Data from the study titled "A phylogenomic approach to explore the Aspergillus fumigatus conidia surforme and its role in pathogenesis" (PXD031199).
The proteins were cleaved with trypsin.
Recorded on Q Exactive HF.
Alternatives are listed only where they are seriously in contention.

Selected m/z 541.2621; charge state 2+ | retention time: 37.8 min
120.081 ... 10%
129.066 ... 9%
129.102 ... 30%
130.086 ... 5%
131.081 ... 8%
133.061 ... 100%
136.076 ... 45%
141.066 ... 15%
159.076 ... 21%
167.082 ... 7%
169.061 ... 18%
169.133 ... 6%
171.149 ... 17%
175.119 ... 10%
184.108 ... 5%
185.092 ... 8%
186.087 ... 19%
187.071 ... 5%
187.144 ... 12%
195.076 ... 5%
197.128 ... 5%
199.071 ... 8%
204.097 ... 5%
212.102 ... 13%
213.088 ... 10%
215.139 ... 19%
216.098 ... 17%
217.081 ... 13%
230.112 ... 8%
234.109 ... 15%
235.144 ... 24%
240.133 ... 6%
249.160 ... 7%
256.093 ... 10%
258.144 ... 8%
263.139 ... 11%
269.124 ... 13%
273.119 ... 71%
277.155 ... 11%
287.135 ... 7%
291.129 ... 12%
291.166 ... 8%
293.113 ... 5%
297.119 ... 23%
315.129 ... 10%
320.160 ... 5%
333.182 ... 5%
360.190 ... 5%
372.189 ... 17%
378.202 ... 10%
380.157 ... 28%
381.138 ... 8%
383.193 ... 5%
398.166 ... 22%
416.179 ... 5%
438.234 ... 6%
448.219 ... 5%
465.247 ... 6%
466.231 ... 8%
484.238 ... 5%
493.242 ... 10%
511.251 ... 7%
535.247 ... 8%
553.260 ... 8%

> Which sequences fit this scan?
1. EGQTLYVGTN [almost certain]

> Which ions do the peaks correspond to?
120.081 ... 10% unknown
129.066 ... 9% unknown
129.102 ... 30% unknown
130.086 ... 5% unknown
131.081 ... 8% unknown
133.061 ... 100% y1
136.076 ... 45% imm Y
141.066 ... 15% unknown
159.076 ... 21% a2
167.082 ... 7% unknown
169.061 ... 18% b2-H2O
169.133 ... 6% unknown
171.149 ... 17% unknown
175.119 ... 10% unknown
184.108 ... 5% unknown
185.092 ... 8% unknown
186.087 ... 19% internal GQ
187.071 ... 5% b2
187.144 ... 12% internal TL-CO
195.076 ... 5% unknown
197.128 ... 5% internal TL-H2O
199.071 ... 8% unknown
204.097 ... 5% unknown
212.102 ... 13% internal QT-H2O
213.088 ... 10% unknown
215.139 ... 19% internal TL
216.098 ... 17% y2-H2O
217.081 ... 13% y2-NH3
230.112 ... 8% internal QT
234.109 ... 15% y2
235.144 ... 24% internal YV-CO
240.133 ... 6% internal VGT-H2O
249.160 ... 7% internal LY-CO
256.093 ... 10% unknown
258.144 ... 8% internal VGT
263.139 ... 11% internal YV
269.124 ... 13% unknown
273.119 ... 71% y3-H2O
277.155 ... 11% internal LY
287.135 ... 7% a3
291.129 ... 12% y3
291.166 ... 8% unknown
293.113 ... 5% unknown
297.119 ... 23% b3-H2O
315.129 ... 10% b3
320.160 ... 5% internal YVG
333.182 ... 5% unknown
360.190 ... 5% internal TLY-H2O
372.189 ... 17% y4-H2O
378.202 ... 10% internal TLY
380.157 ... 28% unknown
381.138 ... 8% unknown
383.193 ... 5% unknown
398.166 ... 22% b4-H2O
416.179 ... 5% b4
438.234 ... 6% unknown
448.219 ... 5% unknown
465.247 ... 6% unknown
466.231 ... 8% unknown
484.238 ... 5% unknown
493.242 ... 10% unknown
511.251 ... 7% b5-H2O
535.247 ... 8% y5-H2O
553.260 ... 8% y5